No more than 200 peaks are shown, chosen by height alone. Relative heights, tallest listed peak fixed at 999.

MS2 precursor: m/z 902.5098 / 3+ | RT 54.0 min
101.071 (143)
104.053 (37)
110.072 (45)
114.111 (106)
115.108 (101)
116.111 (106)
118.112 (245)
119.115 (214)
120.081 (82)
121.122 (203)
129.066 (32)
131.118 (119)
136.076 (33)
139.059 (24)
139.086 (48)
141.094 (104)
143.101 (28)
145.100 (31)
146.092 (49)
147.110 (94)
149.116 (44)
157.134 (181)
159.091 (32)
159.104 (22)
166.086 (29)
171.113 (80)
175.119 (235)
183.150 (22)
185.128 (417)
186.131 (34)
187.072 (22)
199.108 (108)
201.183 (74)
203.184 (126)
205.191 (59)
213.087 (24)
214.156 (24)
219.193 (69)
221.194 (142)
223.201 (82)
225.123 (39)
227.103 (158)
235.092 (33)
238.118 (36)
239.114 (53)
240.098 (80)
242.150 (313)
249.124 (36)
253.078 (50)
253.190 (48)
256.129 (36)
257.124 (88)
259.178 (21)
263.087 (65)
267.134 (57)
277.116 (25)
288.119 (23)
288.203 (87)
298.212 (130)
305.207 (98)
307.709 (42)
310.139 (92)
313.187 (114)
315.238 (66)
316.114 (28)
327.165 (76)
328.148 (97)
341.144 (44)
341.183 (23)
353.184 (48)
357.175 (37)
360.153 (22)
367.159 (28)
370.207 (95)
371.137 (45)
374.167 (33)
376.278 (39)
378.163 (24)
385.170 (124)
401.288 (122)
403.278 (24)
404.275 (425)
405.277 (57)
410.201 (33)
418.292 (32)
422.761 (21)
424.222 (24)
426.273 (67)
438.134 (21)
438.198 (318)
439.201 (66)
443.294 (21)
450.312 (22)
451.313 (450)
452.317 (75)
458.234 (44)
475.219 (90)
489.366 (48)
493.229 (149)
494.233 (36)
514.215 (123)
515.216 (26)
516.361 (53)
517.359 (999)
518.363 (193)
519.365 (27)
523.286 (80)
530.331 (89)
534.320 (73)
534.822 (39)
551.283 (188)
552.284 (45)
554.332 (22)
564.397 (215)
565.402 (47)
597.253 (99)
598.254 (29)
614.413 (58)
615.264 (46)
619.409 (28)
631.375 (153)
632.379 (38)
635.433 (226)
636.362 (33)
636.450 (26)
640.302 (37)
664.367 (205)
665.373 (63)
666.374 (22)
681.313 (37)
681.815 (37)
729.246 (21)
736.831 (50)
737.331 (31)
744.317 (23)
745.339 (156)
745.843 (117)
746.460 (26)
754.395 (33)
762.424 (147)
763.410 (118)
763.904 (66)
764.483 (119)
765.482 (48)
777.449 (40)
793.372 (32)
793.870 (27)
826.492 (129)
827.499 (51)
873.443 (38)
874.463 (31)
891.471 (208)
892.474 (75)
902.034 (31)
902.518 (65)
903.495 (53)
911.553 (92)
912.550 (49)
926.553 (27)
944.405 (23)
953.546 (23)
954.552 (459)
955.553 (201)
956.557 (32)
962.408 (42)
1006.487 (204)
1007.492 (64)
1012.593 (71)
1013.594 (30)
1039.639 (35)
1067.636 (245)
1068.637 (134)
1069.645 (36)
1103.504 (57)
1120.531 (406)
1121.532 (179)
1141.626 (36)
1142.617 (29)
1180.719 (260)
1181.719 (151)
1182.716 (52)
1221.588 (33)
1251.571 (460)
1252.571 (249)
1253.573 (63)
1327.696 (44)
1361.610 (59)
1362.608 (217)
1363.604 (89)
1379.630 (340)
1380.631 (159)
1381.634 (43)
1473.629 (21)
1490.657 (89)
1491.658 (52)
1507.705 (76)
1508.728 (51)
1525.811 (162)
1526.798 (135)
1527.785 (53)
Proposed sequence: (itraq8)-VLPPDQIIPTGEETFEALK(itraq8)
Reliability: confident
PTMs: an iTRAQ 8-plex tag on the N-terminus and an iTRAQ 8-plex tag on K19; Chemical formula: C110[13C]14H201N27[15N]2O37; Monoisotopic mass: 2704.5149 Da; Explained intensity: 43%; Organism: Penaeus vannamei; Precursor neutral mass: 2704.508 Da; Residues the ladder does not order: P4-D5, P9-T10, G11-E12
Assigned peaks: 517.36 is b2; 954.55 is b6; 451.31 is y1; 404.28 is b1; 438.20 is int(PPDQ); 1180.72 is b8; 1067.64 is b7; 118.11 is tag reporter; 635.43 is y3; 564.40 is y2; 119.12 is tag reporter; 664.37 is y9++; 121.12 is tag reporter; 955.55 is b6 isotope; 518.36 is b2 isotope; 551.28 is int(PPDQI); 1525.81 is y11; 1181.72 is b8 isotope; 101.07 is imm(Q); 1068.64 is b7 isotope; 826.49 is b5; 385.17 is int(PTGE); 514.22 is int(PTGEE); 764.48 is y4; 763.41 is y11++; 114.11 is tag reporter; 116.11 is tag reporter; 115.11 is tag reporter; 310.14 is int(PPD); 911.55 is y5; 452.32 is y1 isotope; 1012.59 is y6; 439.20 is int(PPDQ) isotope; 614.41 is b3; 405.28 is b1 isotope; 1182.72 is b8 2nd isotope; 827.50 is b5 isotope; 912.55 is y5 isotope; 489.37 is a2; 765.48 is y4 isotope; 565.40 is y2 isotope; 552.28 is int(PPDQI) isotope; 1327.70 is y9; 341.14 is int(PDQ); 376.28 is a1; 357.18 is int(DQI); 1141.63 is y7; 1069.65 is b7 2nd isotope; 238.12 is int(PTG-H2O); 256.13 is int(PTG); 1039.64 is a7; 754.40 is y11-H2O++; 956.56 is b6 2nd isotope; 1013.59 is y6 isotope; 316.11 is int(GEE); 519.37 is b2 2nd isotope; 926.55 is a6; 746.46 is y4-H2O; 515.22 is int(PTGEE) isotope; 378.16 is int(ETF); 288.12 is int(TGE); 360.15 is int(ETF-H2O)

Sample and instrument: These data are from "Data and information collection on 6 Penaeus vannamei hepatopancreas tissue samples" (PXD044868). Sampled organism(s): Penaeus vannamei. Sample details: material: hepatopancreas; treatment: white spot syndrome virus infection; time: 12 h post infection. The proteins were cleaved with trypsin. Instrument for these spectra: Q Exactive HF.